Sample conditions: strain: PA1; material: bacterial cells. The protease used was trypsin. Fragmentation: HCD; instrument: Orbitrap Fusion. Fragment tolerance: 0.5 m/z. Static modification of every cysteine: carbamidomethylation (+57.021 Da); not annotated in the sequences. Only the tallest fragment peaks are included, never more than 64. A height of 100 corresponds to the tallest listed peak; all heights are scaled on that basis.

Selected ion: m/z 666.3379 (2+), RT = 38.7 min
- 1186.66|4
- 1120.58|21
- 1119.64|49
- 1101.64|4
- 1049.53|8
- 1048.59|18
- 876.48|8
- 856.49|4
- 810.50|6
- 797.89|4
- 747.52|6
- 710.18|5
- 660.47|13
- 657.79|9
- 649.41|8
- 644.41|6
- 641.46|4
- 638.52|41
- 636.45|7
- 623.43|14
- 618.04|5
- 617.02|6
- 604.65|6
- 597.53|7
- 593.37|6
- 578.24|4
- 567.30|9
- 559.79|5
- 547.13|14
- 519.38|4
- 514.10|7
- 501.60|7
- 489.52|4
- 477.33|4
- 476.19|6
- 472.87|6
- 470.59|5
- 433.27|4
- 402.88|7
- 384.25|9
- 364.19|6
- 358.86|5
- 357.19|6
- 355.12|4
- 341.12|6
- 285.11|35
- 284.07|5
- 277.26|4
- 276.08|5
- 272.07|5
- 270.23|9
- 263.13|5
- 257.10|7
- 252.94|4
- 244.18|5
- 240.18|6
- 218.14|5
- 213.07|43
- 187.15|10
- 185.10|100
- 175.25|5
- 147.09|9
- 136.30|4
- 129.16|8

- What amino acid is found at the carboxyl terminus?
  Lysine, K.

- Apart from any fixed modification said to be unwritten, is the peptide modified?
  No, nothing to report.

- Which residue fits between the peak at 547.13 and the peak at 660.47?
  Gap of 113.34 observed, consistent with residue mass 113.08 for leucine or isoleucine (L/I).

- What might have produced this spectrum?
  VIAGDESLAEEAK
Est. probability: 99%

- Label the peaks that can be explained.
  147.09 (y1); 218.14 (y2); 476.19 (y4); 547.13 (y5); 660.47 (y6); 747.52 (y7); 876.48 (y8); 1048.59 (y10); 1119.64 (y11); 617.02 (y12++); 213.07 (b2); 341.12 (b4); 856.49 (b9); 129.16 (y1-H2O); 1101.64 (y11-H2O); 567.30 (b6-H2O); 185.10 (a2); 644.41 (a7); 1049.53 (y10 M+1); 1120.58 (y11 M+1)

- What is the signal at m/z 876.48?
  The ion y8 accounts for m/z 876.48: the last 8 residues (ESLAEEAK), charge 1+.

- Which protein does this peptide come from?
  Bifunctional glutamine synthetase adenylyltransferase/adenylyl-removing enzyme (glnE, B7KZ36), residues 812 to 824.